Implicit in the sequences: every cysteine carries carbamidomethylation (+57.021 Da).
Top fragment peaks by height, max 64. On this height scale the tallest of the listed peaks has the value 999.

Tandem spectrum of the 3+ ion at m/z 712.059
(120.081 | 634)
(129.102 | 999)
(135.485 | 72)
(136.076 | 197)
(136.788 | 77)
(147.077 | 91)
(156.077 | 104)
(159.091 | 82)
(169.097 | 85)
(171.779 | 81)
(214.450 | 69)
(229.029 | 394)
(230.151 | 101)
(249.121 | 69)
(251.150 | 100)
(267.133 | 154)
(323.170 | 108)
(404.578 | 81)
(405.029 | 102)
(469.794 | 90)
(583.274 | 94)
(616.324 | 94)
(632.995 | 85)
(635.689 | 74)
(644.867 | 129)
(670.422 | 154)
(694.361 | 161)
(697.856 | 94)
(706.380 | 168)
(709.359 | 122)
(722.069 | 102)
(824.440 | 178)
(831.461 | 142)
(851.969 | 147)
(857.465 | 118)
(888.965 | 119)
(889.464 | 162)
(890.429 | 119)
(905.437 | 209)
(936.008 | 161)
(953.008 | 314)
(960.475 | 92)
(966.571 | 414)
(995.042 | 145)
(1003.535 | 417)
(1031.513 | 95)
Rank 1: KTKEGVREVFETATRAALQ, probability 90%
Chemical formula: C92H156N28O30
Calculated monoisotopic mass: 2133.1542 Da
Share of listed intensity explained: 34%
Bond coverage: 6 of 18
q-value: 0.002
Neutral mass: 2133.155 Da
Annotated peaks: 120.081 imm. F; 147.077 y1; 230.151 b2; 694.361 b12-NH3++; 706.380 precursor-NH3+++; 824.440 y15++; 831.461 y8; 888.965 y16++; 889.464 y16++ iso1; 953.008 y17++; 995.042 y18-NH3++; 1003.535 y18++

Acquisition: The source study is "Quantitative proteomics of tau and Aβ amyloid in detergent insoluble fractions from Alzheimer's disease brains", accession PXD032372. The biological material was derived from Homo sapiens. Sample details: material: frontal cortex; clinical group: Alzheimer's disease. Digested with Lys-N. The spectra come from Orbitrap Eclipse, and fragmentation was by HCD.